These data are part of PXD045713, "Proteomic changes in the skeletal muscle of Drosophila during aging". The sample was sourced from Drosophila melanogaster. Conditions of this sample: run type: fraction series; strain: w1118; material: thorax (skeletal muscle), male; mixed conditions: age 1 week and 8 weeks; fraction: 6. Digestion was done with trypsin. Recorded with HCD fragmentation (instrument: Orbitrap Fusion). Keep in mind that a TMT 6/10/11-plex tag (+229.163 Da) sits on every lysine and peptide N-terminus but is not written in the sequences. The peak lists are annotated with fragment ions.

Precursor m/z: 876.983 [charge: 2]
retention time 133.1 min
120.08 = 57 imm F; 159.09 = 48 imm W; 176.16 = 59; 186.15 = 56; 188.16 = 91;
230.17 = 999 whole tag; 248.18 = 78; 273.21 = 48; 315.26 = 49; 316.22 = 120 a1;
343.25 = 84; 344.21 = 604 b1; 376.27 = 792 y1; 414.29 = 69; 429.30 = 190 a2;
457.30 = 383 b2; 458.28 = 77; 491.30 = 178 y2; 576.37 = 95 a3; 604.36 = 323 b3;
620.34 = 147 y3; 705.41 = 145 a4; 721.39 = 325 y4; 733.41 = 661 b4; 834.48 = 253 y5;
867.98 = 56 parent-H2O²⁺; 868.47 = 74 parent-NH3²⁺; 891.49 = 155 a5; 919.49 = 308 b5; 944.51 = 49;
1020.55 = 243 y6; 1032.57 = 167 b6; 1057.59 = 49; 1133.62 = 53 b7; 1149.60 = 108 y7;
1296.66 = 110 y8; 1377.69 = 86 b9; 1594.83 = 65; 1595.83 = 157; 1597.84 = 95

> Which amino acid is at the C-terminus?
K = lysine.

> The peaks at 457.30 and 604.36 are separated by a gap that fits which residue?
The gap comes to 147.06. The residue that fits is phenylalanine (F), residue mass 147.07.

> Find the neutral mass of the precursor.
By the relation M = (m/z − 1.00728) × 2, M is 1751.951 Da.

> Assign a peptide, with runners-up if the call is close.
NLFEWLTEDK (0.99)